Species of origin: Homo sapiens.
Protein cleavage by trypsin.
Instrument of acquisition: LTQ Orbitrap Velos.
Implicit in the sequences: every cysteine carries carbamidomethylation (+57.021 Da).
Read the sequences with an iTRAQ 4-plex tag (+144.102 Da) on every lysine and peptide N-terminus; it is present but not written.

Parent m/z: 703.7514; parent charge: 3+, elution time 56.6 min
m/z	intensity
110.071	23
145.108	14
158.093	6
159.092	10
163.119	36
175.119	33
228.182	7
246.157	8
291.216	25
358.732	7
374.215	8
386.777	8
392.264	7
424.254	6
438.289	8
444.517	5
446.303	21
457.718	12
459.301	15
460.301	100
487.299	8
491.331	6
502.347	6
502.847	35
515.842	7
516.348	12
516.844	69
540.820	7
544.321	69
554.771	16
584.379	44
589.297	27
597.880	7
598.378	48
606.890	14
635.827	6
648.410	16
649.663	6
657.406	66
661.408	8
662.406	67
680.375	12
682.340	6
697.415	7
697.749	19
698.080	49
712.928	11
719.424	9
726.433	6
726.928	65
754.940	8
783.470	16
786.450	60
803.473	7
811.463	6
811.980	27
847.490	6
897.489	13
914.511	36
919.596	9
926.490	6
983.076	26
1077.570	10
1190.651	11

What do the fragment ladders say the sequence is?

The neutral mass of the precursor (m/z 703.7514, 3+) is 2108.232 Da.

y ladder (C-terminus first), start = water + proton (19.018):
y1 175.119: +156.101 = R
y2 246.157: +71.038 = A
y3 374.215: +128.058 = Q
y4 487.299: +113.084 = L/I
y5 544.321: +57.022 = G
y6 657.406: +113.085 = L/I
y7 786.450: +129.044 = E
y8 914.511: +128.061 = Q
y9 1077.570: +163.059 = Y
y10 1190.651: +113.081 = L/I
Whole peptide (MH+) minus the last y ion: 918.59 = an unresolved gap

Together the steps give {918.59}LYQELGLQAR, with each open stretch written as its mass. Any L could be I.

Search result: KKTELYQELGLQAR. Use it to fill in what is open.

[+144.1021]-K[+144.1021]K[+144.1021]TE accounts for the 918.59 gap (calc. 918.586).
The whole peptide comes to 2108.232 Da, against 2108.232 measured.

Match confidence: very high, 99%
Marked peaks: [(460.301, "b4++"), (544.321, "y5+"), (516.844, "b5++"), (662.406, "b7++"), (657.406, "y6+"), (726.928, "b8++"), (786.450, "y7+"), (698.080, "prec-NH3+++"), (598.378, "b6++"), (914.511, "y8+"), (175.119, "y1+"), (811.980, "b10++"), (697.749, "prec-H2O+++"), (783.470, "b9++"), (897.489, "y8-NH3+"), (1190.651, "y10+"), (1077.570, "y9+"), (919.596, "b4+"), (374.215, "y3+"), (487.299, "y4+"), (386.777, "b3-H2O++"), (246.157, "y2+"), (803.473, "b10-NH3++"), (158.093, "y1-NH3+")]